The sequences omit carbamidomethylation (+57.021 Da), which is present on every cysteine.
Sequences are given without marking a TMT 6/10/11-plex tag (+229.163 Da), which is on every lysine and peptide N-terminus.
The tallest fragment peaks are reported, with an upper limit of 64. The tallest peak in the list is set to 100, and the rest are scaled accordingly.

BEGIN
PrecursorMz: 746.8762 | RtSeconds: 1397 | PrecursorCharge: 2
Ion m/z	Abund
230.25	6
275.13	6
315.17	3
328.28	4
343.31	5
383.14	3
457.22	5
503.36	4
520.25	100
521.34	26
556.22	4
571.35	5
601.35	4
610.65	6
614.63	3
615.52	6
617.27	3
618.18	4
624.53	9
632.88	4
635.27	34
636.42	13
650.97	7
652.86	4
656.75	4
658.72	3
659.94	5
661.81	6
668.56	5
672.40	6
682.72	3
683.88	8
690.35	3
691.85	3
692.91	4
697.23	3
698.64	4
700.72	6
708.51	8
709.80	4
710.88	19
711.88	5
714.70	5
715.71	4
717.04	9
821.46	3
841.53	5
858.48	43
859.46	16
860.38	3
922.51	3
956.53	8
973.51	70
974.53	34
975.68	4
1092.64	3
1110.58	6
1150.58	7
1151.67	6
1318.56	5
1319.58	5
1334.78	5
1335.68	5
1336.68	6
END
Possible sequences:
#1 INNTADDHHAR | confident
Chemical formula: C58[13C]4H98N21[15N]O21; Precursor error: -0.2 ppm; Matched intensity: 69%; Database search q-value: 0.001; Taxon: Pelagomonas calceolata; Stretches of unproven order: A5-D6
Labelled peaks:
383.14 y3
520.25 y4
635.27 y5
821.46 y7
922.51 y8
1150.58 y10
343.31 b1
457.22 b2
571.35 b3
672.40 b4
858.48 b6
973.51 b7
1110.58 b8
624.53 b9++
1318.56 b10
503.36 y4-NH3
617.27 y5-H2O
841.53 b6-NH3
956.53 b7-NH3
1092.64 b8-H2O
521.34 y4 isotope
636.42 y5 isotope
859.46 b6 isotope
974.53 b7 isotope
1151.67 y10 isotope
1319.58 b10 isotope

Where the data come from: The sample was prepared from Pelagomonas calceolata. Sample details: strain: CCMP1756; material: cells; medium: Aquil synthetic seawater; mixed conditions: iron replete, deplete and resupply at high and low light, day and night, plus pooled reference; fraction: 10. Protease for the digest: trypsin. Note that the data were acquired on LTQ Orbitrap Velos with CID fragmentation. Fragments were measured at unit resolution, so match them within 0.5 m/z.